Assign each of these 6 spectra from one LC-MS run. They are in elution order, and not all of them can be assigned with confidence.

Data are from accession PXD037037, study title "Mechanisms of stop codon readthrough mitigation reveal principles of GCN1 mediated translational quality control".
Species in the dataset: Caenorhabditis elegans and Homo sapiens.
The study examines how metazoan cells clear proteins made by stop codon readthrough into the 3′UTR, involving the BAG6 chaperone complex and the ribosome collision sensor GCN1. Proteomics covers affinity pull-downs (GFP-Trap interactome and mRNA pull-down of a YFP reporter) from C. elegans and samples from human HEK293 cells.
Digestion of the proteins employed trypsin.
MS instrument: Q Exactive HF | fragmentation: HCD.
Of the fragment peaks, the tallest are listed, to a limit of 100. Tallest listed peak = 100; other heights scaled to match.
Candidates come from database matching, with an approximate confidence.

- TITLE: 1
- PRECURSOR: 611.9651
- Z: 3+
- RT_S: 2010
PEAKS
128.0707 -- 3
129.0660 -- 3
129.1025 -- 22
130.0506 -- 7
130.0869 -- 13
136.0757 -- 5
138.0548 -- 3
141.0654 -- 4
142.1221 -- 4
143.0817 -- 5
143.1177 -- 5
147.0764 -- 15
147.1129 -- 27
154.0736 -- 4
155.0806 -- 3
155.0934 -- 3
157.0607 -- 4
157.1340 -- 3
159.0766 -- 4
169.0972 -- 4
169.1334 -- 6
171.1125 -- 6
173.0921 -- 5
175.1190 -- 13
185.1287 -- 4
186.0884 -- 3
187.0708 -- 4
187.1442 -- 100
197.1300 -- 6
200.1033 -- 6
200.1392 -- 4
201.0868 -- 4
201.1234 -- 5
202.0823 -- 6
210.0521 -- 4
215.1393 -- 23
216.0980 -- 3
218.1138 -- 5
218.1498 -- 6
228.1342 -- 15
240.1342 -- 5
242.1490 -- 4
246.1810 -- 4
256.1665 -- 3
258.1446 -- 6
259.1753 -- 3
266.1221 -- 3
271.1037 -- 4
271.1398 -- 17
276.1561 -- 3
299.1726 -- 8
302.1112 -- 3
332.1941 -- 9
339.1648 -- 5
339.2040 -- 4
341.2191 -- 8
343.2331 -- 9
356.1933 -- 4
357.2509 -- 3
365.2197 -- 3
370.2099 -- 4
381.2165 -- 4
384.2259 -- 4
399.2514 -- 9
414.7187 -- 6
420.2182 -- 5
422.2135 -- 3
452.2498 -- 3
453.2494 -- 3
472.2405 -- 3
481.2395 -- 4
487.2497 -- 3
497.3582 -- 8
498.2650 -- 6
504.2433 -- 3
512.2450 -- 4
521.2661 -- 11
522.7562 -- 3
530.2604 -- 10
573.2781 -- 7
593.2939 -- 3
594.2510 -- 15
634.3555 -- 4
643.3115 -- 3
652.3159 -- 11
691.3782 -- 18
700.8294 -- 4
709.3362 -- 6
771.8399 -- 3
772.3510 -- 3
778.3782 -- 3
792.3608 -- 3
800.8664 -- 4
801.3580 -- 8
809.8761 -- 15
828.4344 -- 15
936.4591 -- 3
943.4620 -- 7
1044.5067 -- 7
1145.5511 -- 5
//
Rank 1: TLSNNGTTTDHGITSASR as its M+1 isotope [0.99]
Formula: C72H121N25O31 | Source protein: Remorin_C domain-containing protein (hpo-32, P91017) | Taxon: Caenorhabditis elegans
Peak labels:
175.12: y1
420.22: y4
521.27: y5
634.36: y6
691.38: y7
828.43: y8
414.72: y8^2
943.46: y9
472.24: y9^2
1044.51: y10
522.76: y10^2
1145.55: y11
573.28: y11^2
652.32: y13^2
709.34: y14^2
809.88: y16^2
215.14: b2
530.26: b5
504.24: y5-NH3
643.31: y13-H2O^2
700.83: y14-NH3^2
800.87: y16-H2O^2
801.36: y16-NH3^2
197.13: b2-H2O
512.25: b5-H2O
772.35: b8-NH3
187.14: a2
141.07: GT-H2O internal
143.12: GI-CO internal
159.08: GT internal
171.11: GI internal
201.12: LS internal
202.08: SN internal

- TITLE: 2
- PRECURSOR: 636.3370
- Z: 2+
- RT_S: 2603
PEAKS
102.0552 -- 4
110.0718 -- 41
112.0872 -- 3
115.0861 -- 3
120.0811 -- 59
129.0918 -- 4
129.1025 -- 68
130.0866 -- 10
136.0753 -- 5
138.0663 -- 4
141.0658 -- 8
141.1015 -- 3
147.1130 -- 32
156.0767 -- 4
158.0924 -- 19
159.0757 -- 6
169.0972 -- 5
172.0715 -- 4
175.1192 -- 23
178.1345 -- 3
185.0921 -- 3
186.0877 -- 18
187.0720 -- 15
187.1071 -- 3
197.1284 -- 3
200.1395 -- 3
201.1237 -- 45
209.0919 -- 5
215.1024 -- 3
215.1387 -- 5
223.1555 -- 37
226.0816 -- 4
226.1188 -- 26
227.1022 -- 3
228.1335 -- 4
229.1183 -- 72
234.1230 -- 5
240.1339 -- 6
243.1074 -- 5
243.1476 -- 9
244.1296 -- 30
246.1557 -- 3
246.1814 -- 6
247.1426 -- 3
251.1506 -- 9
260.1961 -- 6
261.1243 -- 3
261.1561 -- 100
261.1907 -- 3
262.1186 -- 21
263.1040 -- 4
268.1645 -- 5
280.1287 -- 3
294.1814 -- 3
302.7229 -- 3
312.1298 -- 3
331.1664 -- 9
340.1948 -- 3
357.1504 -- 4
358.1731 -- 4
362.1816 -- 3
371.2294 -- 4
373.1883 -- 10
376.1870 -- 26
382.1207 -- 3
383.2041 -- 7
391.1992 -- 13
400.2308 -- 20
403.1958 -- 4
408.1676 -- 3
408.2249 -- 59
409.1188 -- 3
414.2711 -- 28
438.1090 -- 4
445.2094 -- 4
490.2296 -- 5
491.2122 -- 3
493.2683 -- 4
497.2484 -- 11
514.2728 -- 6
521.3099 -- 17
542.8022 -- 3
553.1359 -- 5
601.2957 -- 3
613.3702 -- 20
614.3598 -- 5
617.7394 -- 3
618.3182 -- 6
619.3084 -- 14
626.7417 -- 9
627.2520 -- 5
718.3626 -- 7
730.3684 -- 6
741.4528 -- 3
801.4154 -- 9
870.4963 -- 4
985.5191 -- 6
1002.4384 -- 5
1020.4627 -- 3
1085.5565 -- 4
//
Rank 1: GEVDEKPEIVR as its M+1 isotope [0.40] or something unlisted [0.60]
Peak labels:
175.12: y1
613.37: y5
741.45: y6
371.23: y6^2
870.50: y7
985.52: y8
493.27: y8^2
542.80: y9^2
187.07: b2
158.09: y1-NH3
159.08: a2
102.06: E immonium
112.09: R-NH3 immonium

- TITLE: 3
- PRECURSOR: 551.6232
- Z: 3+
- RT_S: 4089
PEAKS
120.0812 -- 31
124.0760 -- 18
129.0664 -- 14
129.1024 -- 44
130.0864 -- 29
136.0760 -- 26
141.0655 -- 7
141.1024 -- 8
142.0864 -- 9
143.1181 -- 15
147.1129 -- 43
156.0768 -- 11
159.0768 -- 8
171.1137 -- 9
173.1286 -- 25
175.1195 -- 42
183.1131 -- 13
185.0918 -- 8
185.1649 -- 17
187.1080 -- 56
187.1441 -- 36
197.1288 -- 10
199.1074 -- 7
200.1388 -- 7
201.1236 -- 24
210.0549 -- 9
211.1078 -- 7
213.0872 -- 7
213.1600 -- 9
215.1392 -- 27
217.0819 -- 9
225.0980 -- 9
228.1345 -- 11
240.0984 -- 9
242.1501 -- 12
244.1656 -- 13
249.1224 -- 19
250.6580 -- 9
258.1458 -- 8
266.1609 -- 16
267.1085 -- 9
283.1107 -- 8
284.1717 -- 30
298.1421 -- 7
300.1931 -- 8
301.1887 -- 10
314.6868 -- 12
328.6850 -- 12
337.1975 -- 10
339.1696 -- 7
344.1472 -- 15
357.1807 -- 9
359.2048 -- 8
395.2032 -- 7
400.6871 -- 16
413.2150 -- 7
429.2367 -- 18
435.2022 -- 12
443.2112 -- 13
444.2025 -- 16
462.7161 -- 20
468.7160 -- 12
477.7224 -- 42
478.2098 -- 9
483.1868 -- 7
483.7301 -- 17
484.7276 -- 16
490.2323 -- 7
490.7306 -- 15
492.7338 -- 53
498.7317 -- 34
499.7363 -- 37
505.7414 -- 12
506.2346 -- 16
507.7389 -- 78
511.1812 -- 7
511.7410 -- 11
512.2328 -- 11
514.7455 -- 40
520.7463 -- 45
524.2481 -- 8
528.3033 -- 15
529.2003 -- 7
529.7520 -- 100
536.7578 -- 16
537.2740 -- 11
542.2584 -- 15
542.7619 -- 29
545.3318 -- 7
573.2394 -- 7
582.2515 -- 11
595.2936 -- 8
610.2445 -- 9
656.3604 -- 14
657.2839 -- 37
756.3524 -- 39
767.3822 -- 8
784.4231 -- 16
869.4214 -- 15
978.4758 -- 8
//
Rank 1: IK(cm)EVQQLVDEEHK [0.75] or something unlisted [0.25]
Peak labels:
147.11: y1
284.17: y2
413.22: y3
542.26: y4
657.28: y5
756.35: y6
300.19: b2
429.24: b3
528.30: b4
656.36: b5
328.69: b5^2
784.42: b6
129.10: y1-H2O
130.09: y1-NH3
266.16: y2-H2O
395.20: y3-H2O
524.25: y4-H2O
142.09: b2-NH3^2

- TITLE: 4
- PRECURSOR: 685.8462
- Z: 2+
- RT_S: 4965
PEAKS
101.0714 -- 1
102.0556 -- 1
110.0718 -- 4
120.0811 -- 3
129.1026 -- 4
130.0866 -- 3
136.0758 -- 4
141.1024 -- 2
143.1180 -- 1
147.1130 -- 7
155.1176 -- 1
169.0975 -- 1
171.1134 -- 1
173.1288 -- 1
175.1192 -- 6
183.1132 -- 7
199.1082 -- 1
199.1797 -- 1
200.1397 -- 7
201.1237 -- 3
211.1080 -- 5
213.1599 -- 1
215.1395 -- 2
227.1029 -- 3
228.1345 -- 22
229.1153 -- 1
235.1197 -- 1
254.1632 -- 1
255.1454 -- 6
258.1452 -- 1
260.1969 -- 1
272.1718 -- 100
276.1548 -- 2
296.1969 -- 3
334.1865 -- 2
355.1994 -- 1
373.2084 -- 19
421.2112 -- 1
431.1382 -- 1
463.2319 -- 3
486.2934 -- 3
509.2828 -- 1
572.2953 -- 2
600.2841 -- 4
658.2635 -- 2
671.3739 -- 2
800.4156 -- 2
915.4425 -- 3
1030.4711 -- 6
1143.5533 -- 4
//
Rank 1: LNIDDEANLPEK [0.99]
Formula: C58H95N15O23 | Source protein: 39S ribosomal protein L1, mitochondrial (mrpl-1, Q7KPW7) | Taxon: Caenorhabditis elegans
Peak labels:
147.11: y1
276.15: y2
373.21: y3
486.29: y4
671.37: y6
800.42: y7
915.44: y8
1030.47: y9
1143.55: y10
228.13: b2
129.10: y1-H2O
130.09: y1-NH3
258.15: y2-H2O
355.20: y3-H2O
211.11: b2-NH3
200.14: a2
431.14: DDEA internal
102.06: E immonium

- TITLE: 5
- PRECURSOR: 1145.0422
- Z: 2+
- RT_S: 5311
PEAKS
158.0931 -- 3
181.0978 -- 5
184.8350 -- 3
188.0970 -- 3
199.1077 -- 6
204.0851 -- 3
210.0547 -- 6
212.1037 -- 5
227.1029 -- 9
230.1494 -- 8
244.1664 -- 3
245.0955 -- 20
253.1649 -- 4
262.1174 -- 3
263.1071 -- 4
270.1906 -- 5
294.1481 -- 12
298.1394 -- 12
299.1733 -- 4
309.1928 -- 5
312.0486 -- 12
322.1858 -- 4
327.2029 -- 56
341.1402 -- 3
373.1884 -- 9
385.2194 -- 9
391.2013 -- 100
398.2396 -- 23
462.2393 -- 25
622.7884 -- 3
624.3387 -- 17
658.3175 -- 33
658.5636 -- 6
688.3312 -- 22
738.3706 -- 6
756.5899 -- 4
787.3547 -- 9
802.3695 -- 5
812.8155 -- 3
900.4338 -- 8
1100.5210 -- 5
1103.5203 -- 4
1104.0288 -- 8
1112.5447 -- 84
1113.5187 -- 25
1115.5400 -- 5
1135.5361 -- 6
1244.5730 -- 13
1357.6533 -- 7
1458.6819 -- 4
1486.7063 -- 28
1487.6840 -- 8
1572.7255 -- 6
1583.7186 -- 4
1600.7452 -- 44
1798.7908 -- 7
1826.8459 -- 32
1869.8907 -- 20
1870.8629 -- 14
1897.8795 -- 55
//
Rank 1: LRDGTDEISQELENPEAPM(ox)K as its M+1 isotope [0.95]
Formula: C94H154N26O38S | Source protein: Large ribosomal subunit protein bL28m (mrpl-28, O76606) | Taxon: Caenorhabditis elegans
Peak labels:
294.15: y2
391.20: y3
462.24: y4
688.33: y6
802.37: y7
270.19: b2
385.22: b3
658.32: b6
787.35: b7
900.43: b8
1115.54: b10
1244.57: b11
622.79: b11^2
1357.65: b12
1486.71: b13
1600.75: b14
1826.85: b16
1897.88: b17
230.15: y2-CH4SO
327.20: y3-CH4SO
373.19: y3-H2O
398.24: y4-CH4SO
624.34: y6-CH4SO
253.16: b2-NH3
1583.72: b14-NH3
1869.89: a17
1112.54: precursor-CH4SO^2
1135.54: precursor-H2O^2
199.11: PE-CO internal
212.10: NP internal
227.10: PE internal
245.10: PM(ox) internal
298.14: PEA internal

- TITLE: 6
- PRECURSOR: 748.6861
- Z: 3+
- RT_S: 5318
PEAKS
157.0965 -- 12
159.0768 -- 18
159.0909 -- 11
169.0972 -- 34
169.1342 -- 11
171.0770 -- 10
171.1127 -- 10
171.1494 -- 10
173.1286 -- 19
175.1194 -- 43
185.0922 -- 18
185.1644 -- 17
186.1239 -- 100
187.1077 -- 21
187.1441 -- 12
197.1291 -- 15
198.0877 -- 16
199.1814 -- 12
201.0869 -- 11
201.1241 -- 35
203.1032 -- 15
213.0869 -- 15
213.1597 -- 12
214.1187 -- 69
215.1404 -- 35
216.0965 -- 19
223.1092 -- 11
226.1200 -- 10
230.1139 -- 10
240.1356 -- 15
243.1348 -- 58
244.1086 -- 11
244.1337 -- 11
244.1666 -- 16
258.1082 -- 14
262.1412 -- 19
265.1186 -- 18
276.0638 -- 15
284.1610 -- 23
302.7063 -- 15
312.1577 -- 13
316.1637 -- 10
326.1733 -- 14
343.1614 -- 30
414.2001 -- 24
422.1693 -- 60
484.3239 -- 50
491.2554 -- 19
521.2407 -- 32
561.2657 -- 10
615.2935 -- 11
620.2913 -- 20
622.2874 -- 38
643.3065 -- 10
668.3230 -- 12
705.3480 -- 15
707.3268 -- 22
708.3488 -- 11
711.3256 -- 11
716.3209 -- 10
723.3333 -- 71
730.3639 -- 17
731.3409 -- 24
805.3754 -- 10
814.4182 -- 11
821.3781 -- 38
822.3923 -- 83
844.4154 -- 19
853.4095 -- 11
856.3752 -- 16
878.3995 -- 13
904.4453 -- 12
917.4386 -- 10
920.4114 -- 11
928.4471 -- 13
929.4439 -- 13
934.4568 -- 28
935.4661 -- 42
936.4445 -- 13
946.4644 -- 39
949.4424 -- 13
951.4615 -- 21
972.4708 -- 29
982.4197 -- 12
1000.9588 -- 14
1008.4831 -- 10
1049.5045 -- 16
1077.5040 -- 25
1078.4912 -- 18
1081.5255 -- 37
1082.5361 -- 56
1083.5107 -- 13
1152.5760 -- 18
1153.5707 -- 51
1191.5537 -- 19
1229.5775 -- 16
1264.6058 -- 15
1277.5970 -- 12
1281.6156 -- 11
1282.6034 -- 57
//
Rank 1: LEAPRDYTMNTEVTTVC(cam)DK as its M+1 isotope [0.99]
Formula: C93H151N25O35S2 | Source protein: Vitellogenin-1 (vit-1, P55155) | Taxon: Caenorhabditis elegans
Peak labels:
262.14: y2
422.17: y3
521.24: y4
622.29: y5
723.33: y6
822.39: y7
951.46: y8
1000.96: y17^2
243.13: b2
284.16: b5^2
946.46: b8
1077.50: b9
1191.55: b10
711.33: b12^2
244.13: y2-H2O
805.38: y7-NH3
414.20: b7-H2O^2
928.45: b8-H2O
929.44: b8-NH3
215.14: a2
1049.50: a9